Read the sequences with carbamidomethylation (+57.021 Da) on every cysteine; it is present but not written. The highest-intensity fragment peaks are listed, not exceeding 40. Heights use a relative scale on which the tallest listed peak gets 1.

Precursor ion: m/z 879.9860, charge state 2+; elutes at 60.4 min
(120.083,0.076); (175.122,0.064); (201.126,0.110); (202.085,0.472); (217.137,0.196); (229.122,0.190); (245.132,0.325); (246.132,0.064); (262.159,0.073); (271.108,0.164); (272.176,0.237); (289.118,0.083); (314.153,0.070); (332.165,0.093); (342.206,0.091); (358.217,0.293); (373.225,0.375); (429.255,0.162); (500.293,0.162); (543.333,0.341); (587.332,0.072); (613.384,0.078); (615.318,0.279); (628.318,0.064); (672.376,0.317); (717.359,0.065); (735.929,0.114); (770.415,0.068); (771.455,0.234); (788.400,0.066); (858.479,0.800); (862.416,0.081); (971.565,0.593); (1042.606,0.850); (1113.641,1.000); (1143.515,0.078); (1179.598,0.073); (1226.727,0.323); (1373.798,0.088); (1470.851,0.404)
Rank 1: NSSPFLAALSVEGITPR
Assignment confidence: 99%
Modified residues: none; Calculated mass: 1757.9312 Da; Precursor mass error: +14.9 ppm; Backbone bonds with an ion: 13 of 16; Measured neutral mass: 1757.957 Da; Residues whose order the peaks leave open: N1-S2, S10-V11, G13-I14
Labelled peaks:
* 1113.641 = y11
* 1042.606 = y10
* 858.479 = y8
* 971.565 = y9
* 202.085 = b2
* 1470.851 = y14
* 373.225 = y3
* 543.333 = y5
* 245.132 = int(PF)
* 1226.727 = y12
* 672.376 = y6
* 358.217 = int(PFL)
* 272.176 = y2
* 217.137 = int(PF-CO)
* 229.122 = int(VE)
* 271.108 = b3-H2O
* 500.293 = int(PFLAA)
* 429.255 = int(PFLA)
* 735.929 = y14++
* 201.126 = int(LS)
* 332.165 = int(SPF)
* 1373.798 = y13
* 289.118 = b3
* 120.083 = Imm-F
* 314.153 = int(SPF-H2O)
* 788.400 = b8
* 175.122 = y1
* 628.318 = b6-H2O

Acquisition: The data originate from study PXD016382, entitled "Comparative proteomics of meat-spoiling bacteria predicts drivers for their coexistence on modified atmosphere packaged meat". The peptides come from proteins digested with trypsin. These are HCD spectra acquired on Q Exactive HF-X.